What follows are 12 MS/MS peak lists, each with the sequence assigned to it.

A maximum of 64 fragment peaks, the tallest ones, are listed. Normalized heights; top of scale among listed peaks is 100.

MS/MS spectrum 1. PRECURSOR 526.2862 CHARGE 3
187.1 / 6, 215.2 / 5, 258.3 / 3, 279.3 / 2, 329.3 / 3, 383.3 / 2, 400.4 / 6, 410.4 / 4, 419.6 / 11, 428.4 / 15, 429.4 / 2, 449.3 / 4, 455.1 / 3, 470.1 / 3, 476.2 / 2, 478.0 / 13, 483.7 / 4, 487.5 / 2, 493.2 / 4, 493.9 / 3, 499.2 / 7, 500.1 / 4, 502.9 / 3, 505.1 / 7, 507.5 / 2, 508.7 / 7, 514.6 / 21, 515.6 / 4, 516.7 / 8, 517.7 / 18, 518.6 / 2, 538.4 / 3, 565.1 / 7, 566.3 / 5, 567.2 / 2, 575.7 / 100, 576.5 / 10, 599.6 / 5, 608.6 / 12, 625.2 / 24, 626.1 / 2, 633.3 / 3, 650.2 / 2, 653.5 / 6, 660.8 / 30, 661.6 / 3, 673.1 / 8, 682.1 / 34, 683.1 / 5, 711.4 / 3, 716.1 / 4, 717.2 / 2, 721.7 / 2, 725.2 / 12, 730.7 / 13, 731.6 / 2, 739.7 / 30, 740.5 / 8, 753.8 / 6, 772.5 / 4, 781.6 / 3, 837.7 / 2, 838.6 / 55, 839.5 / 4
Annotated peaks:
y4: 487.5
y6 +DH: 739.7
y10++: 575.7
y11++ +V: 625.2
y12++ +A: 660.8
y13++ +E: 725.2
b3 +AGE: 258.3
b4 +A: 329.3
b5 +V: 428.4
b9: 838.6
b5 iso1: 429.4
b9 iso1: 839.5
Top candidate: AGEAVPLSIDHKPSR, firm

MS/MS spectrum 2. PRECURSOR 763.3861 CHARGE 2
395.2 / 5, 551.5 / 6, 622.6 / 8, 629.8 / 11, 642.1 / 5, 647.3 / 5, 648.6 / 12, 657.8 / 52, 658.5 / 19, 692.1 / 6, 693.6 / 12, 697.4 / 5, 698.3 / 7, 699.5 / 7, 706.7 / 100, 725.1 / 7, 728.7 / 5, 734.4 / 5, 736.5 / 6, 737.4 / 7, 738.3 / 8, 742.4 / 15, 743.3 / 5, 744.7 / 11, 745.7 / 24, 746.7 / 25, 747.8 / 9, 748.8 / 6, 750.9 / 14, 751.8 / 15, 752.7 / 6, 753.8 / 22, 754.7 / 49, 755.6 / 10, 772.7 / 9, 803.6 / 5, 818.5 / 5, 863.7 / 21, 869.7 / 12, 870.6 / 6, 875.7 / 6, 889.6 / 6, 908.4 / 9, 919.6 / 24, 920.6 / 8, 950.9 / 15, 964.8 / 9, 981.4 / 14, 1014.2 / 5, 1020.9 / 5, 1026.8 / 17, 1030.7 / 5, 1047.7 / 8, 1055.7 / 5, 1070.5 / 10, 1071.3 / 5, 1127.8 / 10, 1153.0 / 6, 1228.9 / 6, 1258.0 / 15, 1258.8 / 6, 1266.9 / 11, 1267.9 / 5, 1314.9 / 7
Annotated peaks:
y7: 657.8
y8 +D: 772.7
y9 +F: 919.6
y10 +Q: 1047.7
y12 +PL: 1258.0
y12++: 629.8
y13 +G: 1314.9
y14++ +P: 706.7
b8: 869.7
b13: 1266.9
y10-NH3: 1030.7
b8 iso1: 870.6
y9 iso1: 920.6
y12 iso1: 1258.8
b13 iso1: 1267.9
Top candidate: NPGPLQFDGPGADLK, firm

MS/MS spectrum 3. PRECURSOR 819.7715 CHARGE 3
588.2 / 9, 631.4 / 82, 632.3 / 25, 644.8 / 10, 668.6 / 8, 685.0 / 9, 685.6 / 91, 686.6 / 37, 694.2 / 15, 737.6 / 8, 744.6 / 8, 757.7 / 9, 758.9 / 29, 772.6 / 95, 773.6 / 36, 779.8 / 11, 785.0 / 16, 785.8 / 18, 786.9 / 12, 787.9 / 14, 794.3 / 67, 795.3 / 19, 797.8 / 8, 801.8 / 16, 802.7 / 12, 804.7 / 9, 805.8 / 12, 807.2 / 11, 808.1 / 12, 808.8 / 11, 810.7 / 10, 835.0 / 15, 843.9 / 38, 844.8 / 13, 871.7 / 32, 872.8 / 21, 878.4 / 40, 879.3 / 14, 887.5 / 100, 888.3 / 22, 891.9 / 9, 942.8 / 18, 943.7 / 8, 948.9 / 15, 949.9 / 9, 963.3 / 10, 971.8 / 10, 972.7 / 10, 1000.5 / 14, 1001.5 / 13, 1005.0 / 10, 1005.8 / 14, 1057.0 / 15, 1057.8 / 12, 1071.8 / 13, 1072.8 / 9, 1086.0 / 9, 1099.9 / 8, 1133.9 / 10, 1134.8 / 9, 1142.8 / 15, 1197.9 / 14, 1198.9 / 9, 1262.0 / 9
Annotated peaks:
y6: 685.6
y7 +S: 772.6
y8 +V: 871.7
y9 +A: 942.8
y10 +E: 1071.8
b11++: 588.2
b12++ +I: 644.8
b13++ +V: 694.2
b14++ +E: 758.9
b15++ +A: 794.3
b16++ +V: 843.9
b17++ +S: 887.5
b20++ +PEL: 1057.0
b17-H2O++: 878.4
y6 iso1: 686.6
y7 iso1: 773.6
y8 iso1: 872.8
y9 iso1: 943.7
y10 iso1: 1072.8
Top candidate: KVDLFENGTVAIVEAVSPELGNR, good

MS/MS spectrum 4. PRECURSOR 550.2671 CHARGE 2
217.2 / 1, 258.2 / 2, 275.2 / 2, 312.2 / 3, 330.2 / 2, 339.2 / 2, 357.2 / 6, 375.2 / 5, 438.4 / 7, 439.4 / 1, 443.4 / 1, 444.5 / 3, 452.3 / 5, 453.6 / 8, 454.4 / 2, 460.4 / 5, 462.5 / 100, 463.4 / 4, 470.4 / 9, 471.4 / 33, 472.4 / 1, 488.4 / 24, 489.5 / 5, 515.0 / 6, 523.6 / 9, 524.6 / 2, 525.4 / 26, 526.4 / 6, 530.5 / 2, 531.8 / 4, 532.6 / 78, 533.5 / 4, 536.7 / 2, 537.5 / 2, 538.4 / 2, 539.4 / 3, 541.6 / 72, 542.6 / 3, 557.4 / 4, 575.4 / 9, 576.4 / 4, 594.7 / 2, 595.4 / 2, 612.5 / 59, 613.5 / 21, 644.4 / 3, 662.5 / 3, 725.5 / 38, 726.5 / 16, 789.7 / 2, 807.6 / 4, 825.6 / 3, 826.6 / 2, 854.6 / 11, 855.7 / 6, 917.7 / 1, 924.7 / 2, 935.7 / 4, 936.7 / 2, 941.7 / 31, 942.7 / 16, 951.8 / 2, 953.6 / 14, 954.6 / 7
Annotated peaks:
y2 +QK: 275.2
y3 +Y: 438.4
y4 +S: 525.4
y5 +S: 612.5
y6 +L: 725.5
y7 +E: 854.6
y8 +S: 941.7
y8++: 471.4
y9++ +S: 515.0
b4: 375.2
b5 +L: 488.4
b6 +S: 575.4
b7 +S: 662.5
b8 +Y: 825.6
b9 +Q: 953.6
y8-H2O++: 462.5
b5-H2O: 470.4
b6-H2O: 557.4
b7-H2O: 644.4
b8-H2O: 807.6
b9-H2O: 935.7
a5: 460.4
parent-H2O++: 541.6
y3 iso1: 439.4
b5 iso1: 489.5
y4 iso1: 526.4
b6 iso1: 576.4
y5 iso1: 613.5
y6 iso1: 726.5
b8 iso1: 826.6
y7 iso1: 855.7
b9-H2O iso1: 936.7
y8 iso1: 942.7
b9 iso1: 954.6
Top candidate: ASSELSSYQK, firm

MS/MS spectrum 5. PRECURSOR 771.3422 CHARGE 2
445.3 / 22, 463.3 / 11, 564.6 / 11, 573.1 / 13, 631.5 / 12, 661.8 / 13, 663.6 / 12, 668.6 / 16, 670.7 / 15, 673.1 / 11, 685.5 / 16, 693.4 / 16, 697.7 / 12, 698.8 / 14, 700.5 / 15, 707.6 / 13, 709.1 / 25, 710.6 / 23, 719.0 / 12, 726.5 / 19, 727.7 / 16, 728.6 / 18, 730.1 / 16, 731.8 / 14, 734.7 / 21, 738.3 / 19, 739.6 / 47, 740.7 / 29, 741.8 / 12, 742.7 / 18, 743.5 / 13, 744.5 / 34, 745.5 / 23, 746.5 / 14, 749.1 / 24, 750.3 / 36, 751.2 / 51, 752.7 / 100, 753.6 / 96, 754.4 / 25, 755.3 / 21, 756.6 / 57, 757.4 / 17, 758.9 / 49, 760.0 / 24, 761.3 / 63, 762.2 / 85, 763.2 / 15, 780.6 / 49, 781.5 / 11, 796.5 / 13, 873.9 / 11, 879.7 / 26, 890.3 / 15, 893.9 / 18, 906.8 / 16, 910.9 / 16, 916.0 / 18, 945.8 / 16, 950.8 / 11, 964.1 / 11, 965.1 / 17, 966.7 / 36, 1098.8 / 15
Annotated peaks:
y5: 564.6
y6 +E: 693.4
y7 +S: 780.6
y8 +V: 879.7
y9 +S: 966.7
b6: 663.6
b4-H2O: 445.3
b7-H2O: 744.5
b4 or y4: 463.3
parent-H2O++: 762.2
y7 iso1: 781.5
Top candidate: EM[+15.9949]ADLSVSETSSNR, good

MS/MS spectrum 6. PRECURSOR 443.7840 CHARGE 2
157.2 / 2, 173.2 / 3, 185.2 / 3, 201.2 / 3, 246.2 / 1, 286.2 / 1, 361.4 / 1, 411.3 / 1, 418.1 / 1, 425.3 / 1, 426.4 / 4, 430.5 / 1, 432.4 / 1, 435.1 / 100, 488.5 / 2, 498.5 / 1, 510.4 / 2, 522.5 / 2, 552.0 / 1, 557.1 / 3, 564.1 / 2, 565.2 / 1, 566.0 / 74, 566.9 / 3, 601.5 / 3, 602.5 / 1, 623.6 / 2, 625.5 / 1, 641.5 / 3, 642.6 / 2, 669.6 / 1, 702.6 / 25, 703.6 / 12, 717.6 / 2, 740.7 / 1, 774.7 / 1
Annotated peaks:
y5: 601.5
y6 +T: 702.6
b2 +AL: 185.2
parent-H2O++: 435.1
y5 iso1: 602.5
y6 iso1: 703.6
Top candidate: ALTLVIEK, firm

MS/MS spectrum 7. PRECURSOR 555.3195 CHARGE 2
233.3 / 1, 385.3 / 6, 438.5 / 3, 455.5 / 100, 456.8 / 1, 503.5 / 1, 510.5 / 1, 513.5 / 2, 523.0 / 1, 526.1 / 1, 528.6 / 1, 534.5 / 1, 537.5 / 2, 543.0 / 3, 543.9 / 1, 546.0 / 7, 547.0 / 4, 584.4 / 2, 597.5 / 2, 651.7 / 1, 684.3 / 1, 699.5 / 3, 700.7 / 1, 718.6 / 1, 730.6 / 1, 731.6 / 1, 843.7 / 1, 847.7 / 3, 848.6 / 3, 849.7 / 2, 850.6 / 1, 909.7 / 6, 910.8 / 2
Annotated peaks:
y5: 513.5
y6 +A: 584.4
y7 +D: 699.5
y9 +PL: 909.7
y9++: 455.5
b6: 597.5
y7 iso1: 700.7
y9 iso1: 910.8
Top candidate: SLPLDAPAGIR, good

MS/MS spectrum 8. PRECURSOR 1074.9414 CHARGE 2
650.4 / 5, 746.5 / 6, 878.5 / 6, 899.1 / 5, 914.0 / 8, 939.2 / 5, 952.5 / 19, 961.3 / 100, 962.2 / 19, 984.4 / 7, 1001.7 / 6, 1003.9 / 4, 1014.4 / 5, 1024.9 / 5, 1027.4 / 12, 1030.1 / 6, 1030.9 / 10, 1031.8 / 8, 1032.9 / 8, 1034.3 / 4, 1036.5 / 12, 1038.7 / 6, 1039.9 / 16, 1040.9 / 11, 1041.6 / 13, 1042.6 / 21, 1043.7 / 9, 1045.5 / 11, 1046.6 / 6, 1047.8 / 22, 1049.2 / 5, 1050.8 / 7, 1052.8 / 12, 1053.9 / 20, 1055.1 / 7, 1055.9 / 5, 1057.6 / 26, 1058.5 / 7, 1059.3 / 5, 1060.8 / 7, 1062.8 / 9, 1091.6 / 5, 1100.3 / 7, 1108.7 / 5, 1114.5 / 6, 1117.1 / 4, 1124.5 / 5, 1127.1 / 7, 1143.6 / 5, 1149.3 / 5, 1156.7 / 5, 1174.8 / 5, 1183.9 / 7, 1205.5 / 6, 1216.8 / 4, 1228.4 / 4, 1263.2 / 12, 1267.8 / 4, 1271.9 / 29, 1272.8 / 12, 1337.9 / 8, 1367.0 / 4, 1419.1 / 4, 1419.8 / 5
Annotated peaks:
y18++: 961.3
b7: 878.5
Top candidate: EVPM[+15.9949]EEFPSSSDSSSSESSK, good

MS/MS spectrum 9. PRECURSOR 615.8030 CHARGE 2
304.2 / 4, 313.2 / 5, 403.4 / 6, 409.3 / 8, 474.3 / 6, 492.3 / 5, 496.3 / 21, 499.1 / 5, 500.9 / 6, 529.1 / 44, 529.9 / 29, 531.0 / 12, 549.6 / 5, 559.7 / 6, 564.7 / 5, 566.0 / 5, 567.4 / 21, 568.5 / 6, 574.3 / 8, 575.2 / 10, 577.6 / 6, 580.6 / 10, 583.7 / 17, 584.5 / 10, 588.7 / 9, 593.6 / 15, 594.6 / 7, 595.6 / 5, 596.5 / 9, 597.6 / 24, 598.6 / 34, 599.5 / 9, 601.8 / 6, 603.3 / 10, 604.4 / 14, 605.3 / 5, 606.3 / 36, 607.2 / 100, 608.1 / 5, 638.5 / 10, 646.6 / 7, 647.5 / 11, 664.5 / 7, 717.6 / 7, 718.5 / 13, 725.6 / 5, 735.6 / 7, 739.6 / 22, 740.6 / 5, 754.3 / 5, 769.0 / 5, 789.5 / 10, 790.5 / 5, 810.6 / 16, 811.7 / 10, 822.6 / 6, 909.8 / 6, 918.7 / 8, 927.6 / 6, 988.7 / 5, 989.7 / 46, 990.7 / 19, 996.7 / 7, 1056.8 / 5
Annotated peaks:
y2 +ER: 304.2
y3 +V: 403.4
y5 +DE: 647.5
y6 +A: 718.5
y7 +A: 789.5
y9 +AE: 989.7
b3 +IQA: 313.2
b9: 927.6
b10 +E: 1056.8
b6-NH3: 567.4
b8-H2O: 810.6
parent-H2O++: 607.2
b6-NH3 iso1: 568.5
y7 iso1: 790.5
b8-H2O iso1: 811.7
y9 iso1: 990.7
Top candidate: IQAEAADEVER, firm

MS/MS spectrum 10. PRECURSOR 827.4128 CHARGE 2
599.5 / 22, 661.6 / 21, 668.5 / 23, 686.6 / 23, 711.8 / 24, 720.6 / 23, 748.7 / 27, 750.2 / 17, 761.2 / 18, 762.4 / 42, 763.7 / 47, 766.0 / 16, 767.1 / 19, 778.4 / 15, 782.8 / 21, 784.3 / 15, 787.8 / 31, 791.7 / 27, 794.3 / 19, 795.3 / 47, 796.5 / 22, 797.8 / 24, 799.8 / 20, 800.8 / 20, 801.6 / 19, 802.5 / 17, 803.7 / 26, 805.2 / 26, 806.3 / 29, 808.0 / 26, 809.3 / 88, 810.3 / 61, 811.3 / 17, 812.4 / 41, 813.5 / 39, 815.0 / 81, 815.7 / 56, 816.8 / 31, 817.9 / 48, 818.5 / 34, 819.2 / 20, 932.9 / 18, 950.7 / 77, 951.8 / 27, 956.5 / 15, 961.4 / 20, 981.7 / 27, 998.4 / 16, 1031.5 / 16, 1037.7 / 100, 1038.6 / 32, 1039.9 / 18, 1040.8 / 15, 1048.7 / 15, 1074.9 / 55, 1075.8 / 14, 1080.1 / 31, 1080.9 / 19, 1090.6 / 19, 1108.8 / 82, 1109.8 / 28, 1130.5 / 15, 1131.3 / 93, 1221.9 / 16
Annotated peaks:
y6: 668.5
y9 +PNA: 950.7
y10 +S: 1037.7
y11 +A: 1108.8
y12 +L: 1221.9
y14++ +SM: 720.6
b6-H2O: 599.5
b7-H2O: 686.6
parent-H2O++: 818.5
y9 iso1: 951.8
y10 iso1: 1038.6
y11 iso1: 1109.8
Top candidate: TISMLASPNATASDFK, good

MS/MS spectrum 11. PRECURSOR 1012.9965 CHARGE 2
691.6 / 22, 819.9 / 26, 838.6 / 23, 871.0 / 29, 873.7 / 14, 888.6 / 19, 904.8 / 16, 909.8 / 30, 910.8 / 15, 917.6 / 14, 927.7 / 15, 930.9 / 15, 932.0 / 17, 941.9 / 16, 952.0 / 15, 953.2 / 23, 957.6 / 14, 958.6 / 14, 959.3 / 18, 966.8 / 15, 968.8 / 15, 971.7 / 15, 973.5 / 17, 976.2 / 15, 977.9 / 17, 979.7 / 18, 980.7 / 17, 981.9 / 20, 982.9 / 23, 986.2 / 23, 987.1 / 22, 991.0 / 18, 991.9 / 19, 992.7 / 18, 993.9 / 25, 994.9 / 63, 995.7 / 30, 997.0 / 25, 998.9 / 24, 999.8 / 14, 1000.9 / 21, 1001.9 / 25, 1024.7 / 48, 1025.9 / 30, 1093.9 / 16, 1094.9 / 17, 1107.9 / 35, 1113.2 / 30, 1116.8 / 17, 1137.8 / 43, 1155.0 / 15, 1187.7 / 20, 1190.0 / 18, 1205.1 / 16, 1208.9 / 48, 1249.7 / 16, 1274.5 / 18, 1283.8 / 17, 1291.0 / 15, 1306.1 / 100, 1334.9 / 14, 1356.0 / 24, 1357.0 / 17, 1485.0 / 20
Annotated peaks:
y6: 691.6
y7 +F: 838.6
y8 +A: 909.8
y9 +D: 1024.7
y10 +L: 1137.8
y11 +A: 1208.9
y12 +F: 1356.0
y13 +E: 1485.0
b8: 888.6
b9 +L: 1001.9
b10 +D: 1116.8
b12 +AF: 1334.9
y8 iso1: 910.8
y12 iso1: 1357.0
Top candidate: VEALQEFALDAFADETQK, good

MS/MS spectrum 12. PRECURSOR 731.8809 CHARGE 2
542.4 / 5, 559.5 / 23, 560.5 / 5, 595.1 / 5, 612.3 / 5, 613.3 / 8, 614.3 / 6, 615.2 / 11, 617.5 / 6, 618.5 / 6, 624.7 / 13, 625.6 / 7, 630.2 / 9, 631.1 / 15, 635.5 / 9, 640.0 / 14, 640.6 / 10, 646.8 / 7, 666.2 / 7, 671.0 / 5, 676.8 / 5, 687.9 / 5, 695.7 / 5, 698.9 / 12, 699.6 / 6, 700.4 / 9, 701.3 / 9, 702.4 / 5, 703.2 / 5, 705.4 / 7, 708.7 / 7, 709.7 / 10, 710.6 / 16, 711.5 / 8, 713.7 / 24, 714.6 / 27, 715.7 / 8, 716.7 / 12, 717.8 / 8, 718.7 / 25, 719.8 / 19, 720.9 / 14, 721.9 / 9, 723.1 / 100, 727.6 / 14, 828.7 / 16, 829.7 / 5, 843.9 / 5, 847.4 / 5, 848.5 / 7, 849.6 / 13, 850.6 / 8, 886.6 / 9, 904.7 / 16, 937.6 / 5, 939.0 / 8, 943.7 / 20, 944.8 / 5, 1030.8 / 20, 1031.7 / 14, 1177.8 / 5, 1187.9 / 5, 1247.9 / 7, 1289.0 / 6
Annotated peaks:
y5: 559.5
y7 +PA: 727.6
y8 +T: 828.7
y9 +D: 943.7
y10 +S: 1030.8
y11 +F: 1177.8
y12++ +T: 640.0
b6: 635.5
b9 +TPA: 904.7
b12 +PSV: 1187.9
y5-NH3: 542.4
y7-NH3: 710.6
b6-H2O: 617.5
b9-H2O: 886.6
parent-H2O++: 723.1
y5 iso1: 560.5
y7-NH3 iso1: 711.5
y8 iso1: 829.7
y9 iso1: 944.8
y10 iso1: 1031.7
Top candidate: LATFSDTPAPSVTR, firm

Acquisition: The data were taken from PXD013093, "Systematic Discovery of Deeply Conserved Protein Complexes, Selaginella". The sample is from Selaginella moellendorffii. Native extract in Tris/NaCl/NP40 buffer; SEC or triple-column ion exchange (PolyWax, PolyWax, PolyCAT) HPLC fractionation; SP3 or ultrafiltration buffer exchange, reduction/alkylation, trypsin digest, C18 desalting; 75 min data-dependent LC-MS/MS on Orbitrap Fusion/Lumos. Cleaved with trypsin. Analysis was carried out on Orbitrap Fusion Lumos. Expect fragment mass errors of up to 0.5 m/z.